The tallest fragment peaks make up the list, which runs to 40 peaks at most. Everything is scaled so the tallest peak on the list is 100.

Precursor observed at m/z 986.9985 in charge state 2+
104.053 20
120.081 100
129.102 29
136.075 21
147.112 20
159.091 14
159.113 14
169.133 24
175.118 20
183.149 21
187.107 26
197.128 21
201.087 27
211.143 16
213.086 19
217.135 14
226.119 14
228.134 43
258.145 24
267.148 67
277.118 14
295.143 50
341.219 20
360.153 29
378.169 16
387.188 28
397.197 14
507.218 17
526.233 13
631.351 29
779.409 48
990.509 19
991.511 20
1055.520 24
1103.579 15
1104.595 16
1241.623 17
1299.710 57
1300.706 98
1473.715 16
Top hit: SVAEITMSVFEPASMFVK
Assignment confidence: 0.85
Mods: none
Calculated mass: 1971.9686 Da
Error: +7.0 ppm
Bonds covered: 8 of 17
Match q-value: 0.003
Precursor neutral mass: 1971.982 Da
Order not shown by the fragments: S1-V2, T6-M7, S8-V9, F10-E11, P12-V17
Labelled peaks:
* 147.11 = y(1)
* 779.41 = y(7)
* 1055.52 = y(9)
* 1241.62 = y(11)
* 1473.72 = y(13)
* 187.11 = b(2)
* 258.15 = b(3)
* 387.19 = b(4)
* 129.10 = y(1)-H2O
* 159.11 = a(2)
* 104.05 = immonium M
* 120.08 = immonium F

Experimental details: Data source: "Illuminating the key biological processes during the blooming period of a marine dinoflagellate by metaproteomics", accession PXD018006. Sampled organism(s): Prorocentrum donghaiense. Experimental condition: material: cells (field phytoplankton); setting: coastal sea, dinoflagellate bloom area; extract: tryptic peptides, high-pH reversed-phase fraction. The proteins underwent trypsin digestion. The mass spectrometer used was Q Exactive HF, with HCD as the fragmentation method.